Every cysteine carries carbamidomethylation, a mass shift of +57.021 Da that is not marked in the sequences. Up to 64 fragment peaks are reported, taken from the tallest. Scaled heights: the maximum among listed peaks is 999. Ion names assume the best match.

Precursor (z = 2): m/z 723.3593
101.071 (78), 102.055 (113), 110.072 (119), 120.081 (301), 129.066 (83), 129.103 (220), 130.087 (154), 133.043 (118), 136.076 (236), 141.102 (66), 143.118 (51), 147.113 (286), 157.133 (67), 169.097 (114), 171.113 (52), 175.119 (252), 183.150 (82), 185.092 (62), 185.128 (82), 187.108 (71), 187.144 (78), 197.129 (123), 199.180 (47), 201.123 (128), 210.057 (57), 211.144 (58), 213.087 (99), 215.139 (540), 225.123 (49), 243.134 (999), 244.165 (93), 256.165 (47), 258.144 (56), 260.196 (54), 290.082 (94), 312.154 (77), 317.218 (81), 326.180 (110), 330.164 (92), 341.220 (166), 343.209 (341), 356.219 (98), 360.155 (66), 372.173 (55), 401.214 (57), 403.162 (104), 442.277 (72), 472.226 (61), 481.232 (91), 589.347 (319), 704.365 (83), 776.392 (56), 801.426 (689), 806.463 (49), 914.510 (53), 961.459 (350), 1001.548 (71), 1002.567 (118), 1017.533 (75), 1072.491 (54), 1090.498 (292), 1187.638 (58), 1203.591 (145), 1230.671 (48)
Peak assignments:
y1 +R 175.119
y3 +PA 343.209
y4 +V 442.277
y5 +F 589.347
y7 +PD 801.426
y7^2+ 401.214
y8 +C 961.459
y8^2+ 481.232
y9 +E 1090.498
y10 +I 1203.591
b2 +LE 243.134
b3 +I 356.219
y3-17 326.180
y8-18^2+ 472.226
y9-18 1072.491
b2-18 225.123
a2 215.139
int PA-28 141.102
int PA 169.097
int PD-28 185.092
int VP 197.129
int PD 213.087
int EC 290.082
int PDF 360.155
int IEC 403.162
Imm-E 102.055
Imm-F 120.081
Imm-C(cam) 133.043
Potential peptides:
#1 LEIECPDFVPAR 0.99
PTMs: only the fixed ones
Formula: C64H100N16O20S
Monoisotopic mass: 1444.7021 Da
Precursor mass error: +1.4 ppm
Share of listed intensity explained: 64%
Bond coverage: 8 of 11
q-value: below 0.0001
Protein: PDZ domain-containing protein (CELE_F26F4.2, Q19823)
Protein positions: 159-170
Taxon: Caenorhabditis elegans
Residues the ladder does not order: L1-E2, P6-D7, P10-A11
Looks chimeric with: FRETIELQIGLK, charge 2, m/z 723.92; its peaks: y1 147.113, y2 260.196, y3 317.218, b6 776.392, b8 1017.533, b10 1187.638

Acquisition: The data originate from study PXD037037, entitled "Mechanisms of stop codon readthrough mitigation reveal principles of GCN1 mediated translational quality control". The study covers Caenorhabditis elegans and Homo sapiens. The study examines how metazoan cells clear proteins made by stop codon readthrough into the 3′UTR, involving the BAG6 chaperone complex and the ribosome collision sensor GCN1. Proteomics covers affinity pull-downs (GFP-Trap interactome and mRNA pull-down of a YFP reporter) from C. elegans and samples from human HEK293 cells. The proteins were cleaved with trypsin. MS2 spectra: HCD, acquired on Q Exactive HF.